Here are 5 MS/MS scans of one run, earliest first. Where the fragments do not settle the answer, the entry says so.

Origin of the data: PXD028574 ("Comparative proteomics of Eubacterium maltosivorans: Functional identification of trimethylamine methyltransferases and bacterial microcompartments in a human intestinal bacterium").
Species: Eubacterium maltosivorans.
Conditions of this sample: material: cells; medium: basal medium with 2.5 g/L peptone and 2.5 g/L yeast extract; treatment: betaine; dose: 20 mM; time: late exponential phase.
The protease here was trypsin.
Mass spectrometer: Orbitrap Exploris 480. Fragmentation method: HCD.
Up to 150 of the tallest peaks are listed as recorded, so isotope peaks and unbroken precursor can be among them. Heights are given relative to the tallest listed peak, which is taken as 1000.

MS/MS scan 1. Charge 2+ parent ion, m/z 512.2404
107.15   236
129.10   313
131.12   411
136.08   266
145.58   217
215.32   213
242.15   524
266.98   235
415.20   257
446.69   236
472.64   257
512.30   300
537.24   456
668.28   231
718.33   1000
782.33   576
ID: IQNMGGTM[Oxidation]R (0.55)
Peaks accounted for: 537.24: y5; 668.28: y6 +M; 782.33: y7 +N; 242.15: b2 +IQ; 718.33: y7-CH4SO; 446.69: y8-H2O 2+

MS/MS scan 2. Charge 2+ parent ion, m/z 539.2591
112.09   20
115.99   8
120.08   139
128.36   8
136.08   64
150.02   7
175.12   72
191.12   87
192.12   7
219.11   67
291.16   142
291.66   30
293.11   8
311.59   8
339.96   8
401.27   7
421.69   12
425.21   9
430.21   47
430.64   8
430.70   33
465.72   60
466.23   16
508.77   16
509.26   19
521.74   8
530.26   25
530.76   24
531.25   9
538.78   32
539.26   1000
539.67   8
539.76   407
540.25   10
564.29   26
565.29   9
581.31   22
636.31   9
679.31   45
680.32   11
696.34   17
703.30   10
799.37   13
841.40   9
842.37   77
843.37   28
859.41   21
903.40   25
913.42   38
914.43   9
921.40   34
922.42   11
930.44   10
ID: FAYDSYRR (0.80)
Peaks accounted for: 175.12: y1 +R; 581.31: y4 +SYR; 291.16: y4 2+; 696.34: y5 +D; 859.41: y6 +Y; 430.21: y6 2+; 930.44: y7 +A; 465.72: y7 2+; 219.11: b2 +FA; 903.40: b7; 564.29: y4-NH3; 679.31: y5-NH3; 841.40: y6-H2O; 842.37: y6-NH3; 421.69: y6-NH3 2+; 913.42: y7-NH3; 191.12: a2; 530.26: precursor-H2O 2+; 539.26: precursor 2+; 112.09: R-NH3 immonium; 120.08: F immonium; 136.08: Y immonium; 192.12: a2 iso1; 291.66: y4 2+ iso1; 466.23: y7 2+ iso1; 530.76: precursor-H2O 2+ iso1; 539.76: precursor 2+ iso1; 565.29: y4-NH3 iso1; 680.32: y5-NH3 iso1; 843.37: y6-NH3 iso1; 914.43: y7-NH3 iso1

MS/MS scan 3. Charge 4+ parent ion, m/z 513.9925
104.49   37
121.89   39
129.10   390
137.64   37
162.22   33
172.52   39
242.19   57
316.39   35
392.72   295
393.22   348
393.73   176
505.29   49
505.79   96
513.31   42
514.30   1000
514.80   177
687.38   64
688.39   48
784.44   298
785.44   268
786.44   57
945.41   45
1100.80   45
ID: unassigned

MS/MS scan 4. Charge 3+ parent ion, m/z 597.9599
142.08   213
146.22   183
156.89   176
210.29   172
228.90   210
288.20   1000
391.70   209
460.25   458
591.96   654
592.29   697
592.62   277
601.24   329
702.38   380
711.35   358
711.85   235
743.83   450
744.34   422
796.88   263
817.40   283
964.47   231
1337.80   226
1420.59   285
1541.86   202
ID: unassigned

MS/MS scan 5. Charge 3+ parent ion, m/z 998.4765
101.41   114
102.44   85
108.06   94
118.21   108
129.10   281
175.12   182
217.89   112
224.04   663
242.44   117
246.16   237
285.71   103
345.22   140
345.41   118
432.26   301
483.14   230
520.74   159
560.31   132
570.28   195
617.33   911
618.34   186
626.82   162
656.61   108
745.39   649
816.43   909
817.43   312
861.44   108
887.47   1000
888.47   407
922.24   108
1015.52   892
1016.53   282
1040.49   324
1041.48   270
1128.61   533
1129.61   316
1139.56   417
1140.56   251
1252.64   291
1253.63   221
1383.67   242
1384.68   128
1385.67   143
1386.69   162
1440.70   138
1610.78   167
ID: no confident match